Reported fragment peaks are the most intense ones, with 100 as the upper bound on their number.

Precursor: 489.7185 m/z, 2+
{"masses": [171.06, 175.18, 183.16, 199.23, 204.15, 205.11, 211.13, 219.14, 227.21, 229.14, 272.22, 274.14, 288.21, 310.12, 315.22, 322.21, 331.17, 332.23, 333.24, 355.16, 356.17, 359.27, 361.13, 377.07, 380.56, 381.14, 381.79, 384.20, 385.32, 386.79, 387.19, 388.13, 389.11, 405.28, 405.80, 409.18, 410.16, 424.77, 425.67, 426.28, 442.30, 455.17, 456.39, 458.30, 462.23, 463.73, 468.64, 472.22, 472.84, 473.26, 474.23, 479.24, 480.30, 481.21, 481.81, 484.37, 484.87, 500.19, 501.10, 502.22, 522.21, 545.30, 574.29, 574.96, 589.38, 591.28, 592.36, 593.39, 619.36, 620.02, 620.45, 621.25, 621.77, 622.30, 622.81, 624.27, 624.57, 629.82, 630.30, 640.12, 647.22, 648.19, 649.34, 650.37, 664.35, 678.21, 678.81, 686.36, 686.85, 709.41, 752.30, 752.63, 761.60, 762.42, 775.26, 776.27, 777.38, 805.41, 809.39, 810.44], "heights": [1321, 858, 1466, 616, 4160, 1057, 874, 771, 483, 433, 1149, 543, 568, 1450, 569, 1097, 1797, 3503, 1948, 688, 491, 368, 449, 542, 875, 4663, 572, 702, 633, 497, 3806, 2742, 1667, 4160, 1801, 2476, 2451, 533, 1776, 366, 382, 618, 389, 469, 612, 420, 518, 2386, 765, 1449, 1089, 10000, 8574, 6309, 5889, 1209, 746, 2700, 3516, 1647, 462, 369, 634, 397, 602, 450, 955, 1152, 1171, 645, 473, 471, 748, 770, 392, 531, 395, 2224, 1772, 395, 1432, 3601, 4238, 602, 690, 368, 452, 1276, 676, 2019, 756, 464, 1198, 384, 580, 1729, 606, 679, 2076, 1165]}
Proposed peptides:
  [Gln->pyro-Glu]-QDC[Carbamidomethyl]IFQGK: 99%
Theoretical neutral mass: 977.4277 Da | Explained intensity: 23% | Bonds covered: 5 of 7 | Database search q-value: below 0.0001 | Source protein: Small ribosomal subunit protein uS17 (AB1Y20_013317, A0AB34IKV7)
Identified fragments: [(204.15, "y2"), (315.22, "y3-NH3"), (332.23, "y3"), (387.19, "b3"), (462.23, "y4-NH3"), (472.22, "a4"), (479.24, "y4"), (500.19, "b4"), (592.36, "y5"), (630.30, "b5-NH3"), (647.22, "b5"), (752.30, "y6"), (775.26, "b6")]

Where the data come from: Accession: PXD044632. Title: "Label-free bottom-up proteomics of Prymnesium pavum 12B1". The origin of the sample is Prymnesium parvum. Recorded for this sample: strain: 12B1; material: lyophilized cell pellet; extract: tryptic peptides (urea/SDS lysate). Proteolytic enzyme: trypsin. The peptide ions were fragmented by CID; the mass spectrometer was Orbitrap Fusion. Low-resolution MS/MS; allow 0.5 m/z on fragment masses.